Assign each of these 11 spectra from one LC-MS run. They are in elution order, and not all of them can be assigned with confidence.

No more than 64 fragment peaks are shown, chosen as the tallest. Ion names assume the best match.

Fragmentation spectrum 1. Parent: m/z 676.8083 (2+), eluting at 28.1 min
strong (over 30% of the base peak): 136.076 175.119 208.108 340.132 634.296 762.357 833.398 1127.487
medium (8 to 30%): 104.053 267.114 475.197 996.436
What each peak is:
175.119	y1 +R
634.296	y6
762.357	y7 +Q
833.398	y8 +A
1127.487	y10 +MY
208.108	b2-H2O
340.132	b3-NH3
104.053	immonium M
136.076	immonium Y
Leading candidate: QPMYAQGEAMAR, probability 90%
Theoretical neutral mass: 1351.6013 Da; Precursor neutral mass: 1351.602 Da

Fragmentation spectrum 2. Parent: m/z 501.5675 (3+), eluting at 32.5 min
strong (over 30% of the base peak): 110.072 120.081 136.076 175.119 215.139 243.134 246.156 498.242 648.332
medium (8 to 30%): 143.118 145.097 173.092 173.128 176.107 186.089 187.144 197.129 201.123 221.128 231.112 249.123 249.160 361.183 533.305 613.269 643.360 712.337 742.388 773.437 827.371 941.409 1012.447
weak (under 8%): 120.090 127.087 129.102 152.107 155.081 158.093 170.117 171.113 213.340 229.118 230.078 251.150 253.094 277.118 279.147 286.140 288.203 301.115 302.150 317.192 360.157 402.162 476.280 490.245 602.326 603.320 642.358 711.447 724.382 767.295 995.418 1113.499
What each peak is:
175.119	y1 +R
246.156	y2 +A
361.183	y3 +D
498.242	y4 +H
613.269	y5 +D
712.337	y6 +V
827.371	y7 +D
941.409	y8 +N
1012.447	y9 +A
1113.499	y10 +T
243.134	b2 +LE
158.093	y1-NH3
995.418	y9-NH3
215.139	a2
145.097	internal-TA-CO
155.081	internal-TA-H2O
173.092	internal-TA
186.089	internal-AN
221.128	internal-FT-CO
230.078	internal-ND
231.112	internal-FT-H2O
249.123	internal-FT
253.094	internal-DH
277.118	internal-EF
301.115	internal-AND
402.162	internal-TAND
110.072	immonium H
120.081	immonium F
Leading candidate: LEFTANDVDHDAR, probability 99%
Theoretical neutral mass: 1501.6797 Da; Precursor neutral mass: 1501.681 Da

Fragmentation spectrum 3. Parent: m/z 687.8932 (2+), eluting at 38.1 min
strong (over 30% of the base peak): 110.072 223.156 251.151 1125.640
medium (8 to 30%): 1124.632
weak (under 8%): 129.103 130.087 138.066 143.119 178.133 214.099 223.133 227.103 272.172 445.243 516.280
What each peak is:
445.243	y5
516.280	y6 +A
1124.632	y12
251.151	b2 +HI
129.103	y1-H2O
130.087	y1-NH3
223.156	a2
227.103	internal-PE
110.072	immonium H
Leading candidate: HIPEVIAVAGGPSK, probability 60%
Precursor neutral mass: 1373.772 Da

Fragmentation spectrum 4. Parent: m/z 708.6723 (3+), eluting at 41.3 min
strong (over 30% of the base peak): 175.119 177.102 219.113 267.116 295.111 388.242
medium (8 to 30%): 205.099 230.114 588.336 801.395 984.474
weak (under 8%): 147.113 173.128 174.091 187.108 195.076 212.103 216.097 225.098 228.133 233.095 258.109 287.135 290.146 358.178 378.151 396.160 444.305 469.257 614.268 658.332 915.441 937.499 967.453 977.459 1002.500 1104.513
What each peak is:
175.119	y1 +R
388.242	y3 +GR
658.332	y12²⁺
915.441	y17²⁺
295.111	b2 +YM
396.160	b3 +T
984.474	y9-NH3
378.151	b3-H2O
267.116	a2
187.108	internal-VS
205.099	internal-MT-CO
212.103	internal-TQ-H2O
216.097	internal-SQ
230.114	internal-TQ
233.095	internal-MT
258.109	internal-AAD
287.135	internal-TQG
Leading candidate: YMTQGIDVSQPVC[+57.0215]AADGRR, probability 90%
Theoretical neutral mass: 2122.9888 Da; Precursor neutral mass: 2122.995 Da

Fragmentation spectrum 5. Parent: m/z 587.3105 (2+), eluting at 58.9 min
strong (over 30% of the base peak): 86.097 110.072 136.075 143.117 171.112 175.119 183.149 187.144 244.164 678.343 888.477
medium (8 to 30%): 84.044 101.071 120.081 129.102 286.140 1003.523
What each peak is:
244.164	y2 +PK
678.343	y6
888.477	y8 +PI
171.112	b2 +VA
286.140	b3 +D
129.102	y1-H2O
143.117	a2
84.044	immonium E-H2O
86.097	immonium L/I
120.081	immonium F
Leading candidate: VADPISEAFPK, probability 90%
Theoretical neutral mass: 1172.6077 Da; Precursor neutral mass: 1172.606 Da

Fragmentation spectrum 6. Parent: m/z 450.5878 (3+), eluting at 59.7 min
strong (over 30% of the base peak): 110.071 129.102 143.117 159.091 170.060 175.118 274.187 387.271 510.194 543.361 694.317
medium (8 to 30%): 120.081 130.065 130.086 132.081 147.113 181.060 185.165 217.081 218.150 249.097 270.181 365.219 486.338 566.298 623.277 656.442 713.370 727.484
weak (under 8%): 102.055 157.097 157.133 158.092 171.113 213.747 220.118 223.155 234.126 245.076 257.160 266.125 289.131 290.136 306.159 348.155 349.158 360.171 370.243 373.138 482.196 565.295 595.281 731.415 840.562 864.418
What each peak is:
175.118	y1 +R
274.187	y2 +V
387.271	y3 +L
486.338	y4 +V
543.361	y5 +G
656.442	y6 +L
727.484	y7 +A
840.562	y8 +I
245.076	b2 +DE
373.138	b3 +Q
510.194	b4 +H
623.277	b5 +I
694.317	b6 +A
864.418	b8 +LG
158.092	y1-NH3
257.160	y2-NH3
370.243	y3-NH3
217.081	a2
482.196	a4
595.281	a5
129.102	internal-GV-CO
143.117	internal-LG-CO
157.097	internal-GV
171.113	internal-LG
266.125	internal-QH
270.181	internal-LGV
102.055	immonium E
110.071	immonium H
Leading candidate: DEQHIALGVLVR, probability 99%
Theoretical neutral mass: 1348.7463 Da; Precursor neutral mass: 1348.742 Da

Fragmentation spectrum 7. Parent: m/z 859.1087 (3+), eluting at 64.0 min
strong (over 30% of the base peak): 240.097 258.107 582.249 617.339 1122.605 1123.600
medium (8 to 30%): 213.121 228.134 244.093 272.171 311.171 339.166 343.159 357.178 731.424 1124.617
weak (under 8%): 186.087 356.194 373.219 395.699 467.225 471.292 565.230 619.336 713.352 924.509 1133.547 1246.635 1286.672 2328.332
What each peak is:
272.171	y2 +PR
373.219	y3 +T
617.339	y5 +PF
924.509	y8 +GHI
1122.605	y10 +PT
258.107	b2 +EQ
357.178	b3 +V
713.352	b6 +QDI
356.194	y3-NH3
240.097	b2-H2O
339.166	b3-H2O
467.225	b4-H2O
582.249	b5-H2O
186.087	internal-GQ
228.134	internal-QV
244.093	internal-QD
343.159	internal-VQD
1123.600	y10 M+1
Leading candidate: EQVQDIIGQGQQQPTGHIPFTPR via the M+1 peak, probability 90%
Theoretical neutral mass: 2573.2986 Da; Precursor neutral mass: 2574.304 Da (M+1 peak)

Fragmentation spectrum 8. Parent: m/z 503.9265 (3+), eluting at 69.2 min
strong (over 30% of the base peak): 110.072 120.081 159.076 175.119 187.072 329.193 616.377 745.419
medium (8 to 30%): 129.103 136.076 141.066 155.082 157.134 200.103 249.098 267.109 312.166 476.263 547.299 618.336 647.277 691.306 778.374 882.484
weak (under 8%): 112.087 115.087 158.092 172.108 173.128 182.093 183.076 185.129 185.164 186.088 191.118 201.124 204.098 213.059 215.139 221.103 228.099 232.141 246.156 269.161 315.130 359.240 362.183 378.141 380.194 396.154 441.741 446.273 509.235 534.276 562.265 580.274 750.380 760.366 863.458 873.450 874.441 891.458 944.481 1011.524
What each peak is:
175.119	y1 +R
246.156	y2 +A
359.240	y3 +L
446.273	y4 +S
616.377	y6 +LG
745.419	y7 +E
882.484	y8 +H
441.741	y8²⁺
1011.524	y9 +E
187.072	b2 +DA
315.130	b3 +Q
158.092	y1-NH3
159.076	a2
157.134	internal-AL-CO
172.108	internal-AQ-CO
173.128	internal-SL-CO
185.129	internal-AL
200.103	internal-AQ
201.124	internal-SL
249.098	internal-EH-H2O
267.109	internal-EH
362.183	internal-LEH-H2O
378.141	internal-EHE-H2O
380.194	internal-LEH
396.154	internal-EHE
509.235	internal-LEHE
110.072	immonium H
112.087	immonium R-NH3
Leading candidate: DAQALEHELGSLAR, probability 99%
Theoretical neutral mass: 1508.7583 Da; Precursor neutral mass: 1508.758 Da

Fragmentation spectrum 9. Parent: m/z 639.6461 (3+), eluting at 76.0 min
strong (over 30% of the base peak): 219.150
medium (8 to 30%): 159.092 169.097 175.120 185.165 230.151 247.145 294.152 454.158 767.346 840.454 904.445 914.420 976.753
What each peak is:
294.152	y2 +M[+15.9949]K
904.445	y8
247.145	b2 +VF
230.151	y2-CH4SO
219.150	a2
169.097	internal-PA
159.092	immonium W
Leading candidate: VFGWDTHGLPAELEAM[+15.9949]K, probability 60%
Precursor neutral mass: 1915.916 Da

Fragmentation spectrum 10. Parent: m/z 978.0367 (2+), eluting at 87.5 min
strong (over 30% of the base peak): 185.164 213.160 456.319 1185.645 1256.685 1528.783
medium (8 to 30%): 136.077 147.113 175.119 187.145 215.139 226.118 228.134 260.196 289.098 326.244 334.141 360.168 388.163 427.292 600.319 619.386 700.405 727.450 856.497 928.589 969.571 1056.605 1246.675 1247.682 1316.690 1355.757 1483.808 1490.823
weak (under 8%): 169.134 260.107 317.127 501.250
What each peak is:
175.119	y1 +R
727.450	y7
856.497	y8 +E
969.571	y9 +I
1056.605	y10 +S
1185.645	y11 +E
1256.685	y12 +A
1355.757	y13 +V
1483.808	y15 +GA
213.160	b2 +VI
600.319	b6
185.164	a2
187.145	internal-LT-CO
215.139	internal-LT
228.134	internal-GAV
260.107	internal-VC[+57.0215]
289.098	internal-C[+57.0215]GA
317.127	internal-VC[+57.0215]G
388.163	internal-VC[+57.0215]GA
Leading candidate: VIVC[+57.0215]GAVAESIEPVLTAAR, probability 99%
Theoretical neutral mass: 1954.0557 Da; Precursor neutral mass: 1954.059 Da

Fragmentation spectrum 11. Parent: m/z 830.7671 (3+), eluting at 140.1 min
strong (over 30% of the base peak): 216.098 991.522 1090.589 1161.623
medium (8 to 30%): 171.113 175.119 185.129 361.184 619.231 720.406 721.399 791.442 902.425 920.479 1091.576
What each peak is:
175.119	y1 +R
361.184	y3 +GE
720.406	y6 +FVL
791.442	y7 +A
920.479	y8 +E
991.522	y9 +A
1090.589	y10 +V
1161.623	y11 +A
619.231	b5
902.425	b8 +VLA
171.113	internal-AV
185.129	internal-LA
216.098	internal-SQ
Leading candidate: VC[+57.0215]NNMVLAVSQIAVAEAFVLGER, probability 90%
Theoretical neutral mass: 2489.2771 Da; Precursor neutral mass: 2489.279 Da

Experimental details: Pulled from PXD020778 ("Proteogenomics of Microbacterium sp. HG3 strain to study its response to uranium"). Sample species: Microbacterium sp. Recorded for this sample: strain: HG3. Digestion was done with trypsin. MS used: Q Exactive HF.